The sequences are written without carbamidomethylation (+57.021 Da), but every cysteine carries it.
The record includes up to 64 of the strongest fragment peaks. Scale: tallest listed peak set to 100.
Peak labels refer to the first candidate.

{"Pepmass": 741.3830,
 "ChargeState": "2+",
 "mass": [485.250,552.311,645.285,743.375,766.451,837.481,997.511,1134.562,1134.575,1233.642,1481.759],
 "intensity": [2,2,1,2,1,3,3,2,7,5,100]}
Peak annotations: 485.250: b4; 552.311: y3; 645.285: b5; 766.451: y5; 837.481: y6; 997.511: y7; 1134.575: y8; 1233.642: y9; 1481.759: parent
Top candidate: TFVHCATIYK(hib)R
How sure: 85%
Other candidates: none
Modified residues: hydroxyisobutyrylation on K10; Chemical formula: C67H104N18O18S; Theoretical neutral mass: 1480.7497 Da; Bond coverage: 6 of 10; Stretches of unproven order: T1-F2, T7-I8, Y9-R11

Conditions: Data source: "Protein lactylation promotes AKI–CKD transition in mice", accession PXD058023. The sample originates from Mus musculus. Sample details: material: kidney. Protease: trypsin. The mass spectrometer used for acquisition was timsTOF Pro. The software merged each recognised isotope cluster into one peak at charge 1.